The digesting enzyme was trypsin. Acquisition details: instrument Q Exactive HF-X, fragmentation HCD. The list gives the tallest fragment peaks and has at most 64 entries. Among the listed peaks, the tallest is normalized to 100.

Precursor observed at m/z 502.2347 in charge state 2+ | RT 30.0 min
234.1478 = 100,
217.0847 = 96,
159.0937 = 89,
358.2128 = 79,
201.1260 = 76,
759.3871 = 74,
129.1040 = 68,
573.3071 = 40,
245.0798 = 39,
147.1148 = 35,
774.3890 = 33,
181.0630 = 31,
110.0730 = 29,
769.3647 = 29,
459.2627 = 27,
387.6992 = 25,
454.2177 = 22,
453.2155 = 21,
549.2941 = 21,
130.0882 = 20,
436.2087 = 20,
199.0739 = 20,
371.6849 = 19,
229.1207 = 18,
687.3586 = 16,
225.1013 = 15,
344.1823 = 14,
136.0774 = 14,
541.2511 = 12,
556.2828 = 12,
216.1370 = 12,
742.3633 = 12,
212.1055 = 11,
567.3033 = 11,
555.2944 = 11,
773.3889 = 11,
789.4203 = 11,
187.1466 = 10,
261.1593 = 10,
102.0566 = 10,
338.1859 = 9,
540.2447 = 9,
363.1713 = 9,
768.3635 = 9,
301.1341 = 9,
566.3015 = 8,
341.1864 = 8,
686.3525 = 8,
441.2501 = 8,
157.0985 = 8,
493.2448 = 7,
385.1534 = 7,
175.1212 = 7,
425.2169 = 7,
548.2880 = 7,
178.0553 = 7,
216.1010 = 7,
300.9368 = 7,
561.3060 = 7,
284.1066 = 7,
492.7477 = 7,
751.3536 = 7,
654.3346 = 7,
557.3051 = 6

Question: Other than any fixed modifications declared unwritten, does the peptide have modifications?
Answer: No.

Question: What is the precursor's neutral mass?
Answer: With 1.00728 as the proton mass, (m/z − 1.00728) × 2 = 1002.455 Da.

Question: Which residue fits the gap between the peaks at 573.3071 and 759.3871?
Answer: The separation is 186.0800, consistent with tryptophan (W) at residue mass 186.0793.

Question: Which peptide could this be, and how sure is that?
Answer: DEWNTPNK (0.99)

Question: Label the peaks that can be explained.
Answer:
ion	m/z
imm E	102.0566
y1-H2O	129.1040
y1-NH3	130.0882
y1	147.1148
imm W	159.0937
int(PN)	212.1055
int(NT)	216.1010
a2	217.0847
b2	245.0798
y2	261.1593
int(WN)	301.1341
y3-NH3	341.1864
y3	358.2128
y6-NH3(2+)	371.6849
y7-NH3(2+)	436.2087
y4-H2O	441.2501
y4	459.2627
y5-H2O	555.2944
y5-NH3	556.2828
y5	573.3071
y6-NH3	742.3633
y6	759.3871

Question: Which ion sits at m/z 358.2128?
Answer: m/z 358.2128 is labelled y3, which refers to the last 3 residues (PNK), charge 1+.

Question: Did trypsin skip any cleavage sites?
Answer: Zero.

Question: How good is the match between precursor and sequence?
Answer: m/z (calc) = 502.2276; error = +14.1 ppm.

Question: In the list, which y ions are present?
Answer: y1, y2, y3, y4, y5 and y6.